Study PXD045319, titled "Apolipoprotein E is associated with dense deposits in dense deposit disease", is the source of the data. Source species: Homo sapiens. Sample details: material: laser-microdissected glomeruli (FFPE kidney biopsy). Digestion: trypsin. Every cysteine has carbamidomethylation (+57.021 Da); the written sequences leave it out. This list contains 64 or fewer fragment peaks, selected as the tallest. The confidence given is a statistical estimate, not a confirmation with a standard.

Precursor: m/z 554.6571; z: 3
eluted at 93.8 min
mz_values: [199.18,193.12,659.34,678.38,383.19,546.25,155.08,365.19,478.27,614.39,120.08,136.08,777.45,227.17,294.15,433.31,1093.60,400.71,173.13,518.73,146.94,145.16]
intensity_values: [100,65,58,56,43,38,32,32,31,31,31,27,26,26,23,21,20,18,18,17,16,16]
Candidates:
1) LIPGVEYLVSIIAM[Oxidation]K (confidence 90%)
Mods: oxidation on M14; Formula: C78H132N16O21S; Theoretical neutral mass: 1660.9474 Da; Error: +1.3 ppm; Explained intensity: 64%; Bond coverage: 6 of 14; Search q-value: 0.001; Protein: Tenascin (TNC, P24821); Residues: 1769-1783; Taxon: Homo sapiens; Observed mass: 1660.949 Da
Annotation: 136.08 is imm Y, 155.08 is int. PG, 199.18 is a2, 227.17 is b2, 294.15 is y2, 365.19 is y3, 478.27 is y4, 546.25 is int. PGVEY, 614.39 is y6-CH4SO, 659.34 is int. PGVEYL, 678.38 is y6, 777.45 is y7